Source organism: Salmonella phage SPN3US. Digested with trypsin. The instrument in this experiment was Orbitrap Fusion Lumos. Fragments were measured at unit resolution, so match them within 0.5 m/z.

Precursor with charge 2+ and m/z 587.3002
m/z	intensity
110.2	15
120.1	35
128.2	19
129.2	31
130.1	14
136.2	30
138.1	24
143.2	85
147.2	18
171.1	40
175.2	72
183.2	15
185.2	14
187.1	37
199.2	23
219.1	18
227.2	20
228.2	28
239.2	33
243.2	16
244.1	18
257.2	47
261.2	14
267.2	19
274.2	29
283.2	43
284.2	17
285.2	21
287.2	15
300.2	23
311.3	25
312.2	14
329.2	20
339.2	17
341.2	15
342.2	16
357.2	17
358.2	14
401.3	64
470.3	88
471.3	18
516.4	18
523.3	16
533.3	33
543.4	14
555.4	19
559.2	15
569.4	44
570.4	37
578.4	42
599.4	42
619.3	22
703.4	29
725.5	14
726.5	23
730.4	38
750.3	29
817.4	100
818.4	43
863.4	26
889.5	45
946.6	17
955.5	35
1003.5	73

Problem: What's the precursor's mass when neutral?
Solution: A neutral mass of 1172.586 Da follows from (m/z − 1.00728) × 2.

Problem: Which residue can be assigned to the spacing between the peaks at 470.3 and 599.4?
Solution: With a residue mass of 129.0, glutamate (E) matches the gap of 129.1.

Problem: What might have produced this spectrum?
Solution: GLGESMEPVVR
Probability: 0.99
Could also be: none in contention

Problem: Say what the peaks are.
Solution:
mz,ion
817.4,y7+
470.3,y4+
143.2,a2+
1003.5,y9+
175.2,y1+
818.4,y7+ iso1
599.4,y5+
578.4,p-H2O++
171.1,b2+
730.4,y6+
274.2,y2+
228.2,b3+
300.2,y5++
329.2,a4+
471.3,y4+ iso1
357.2,b4+
339.2,b4-H2O+
946.6,y8+

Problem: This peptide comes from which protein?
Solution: Uncharacterized protein (SPN3US_0230, G5DEX3), residues 73 to 83.